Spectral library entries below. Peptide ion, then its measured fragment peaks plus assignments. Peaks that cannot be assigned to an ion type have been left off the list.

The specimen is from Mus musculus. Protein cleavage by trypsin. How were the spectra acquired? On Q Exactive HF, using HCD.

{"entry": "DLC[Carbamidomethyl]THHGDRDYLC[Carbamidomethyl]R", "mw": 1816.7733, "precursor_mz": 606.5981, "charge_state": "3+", "mz": [133.043,136.075,175.119,201.123,229.117,389.145,441.716,527.738,530.562,568.256,596.268,600.924,611.293,664.798,715.322,786.825,795.343], "int": [34,10,28,100,15,8,14,24,21,14,45,11,13,29,40,13,69], "ion": ["Imm-C(cam)","Imm-Y","y1","a2","b2","b3","y6^2+","y8^2+","y12^3+","y13^3+","y9^2+","prec-NH3^3+","y4","y10^2+","y11^2+","y12-NH3^2+","y12^2+"]}
Confidence: secure, 99%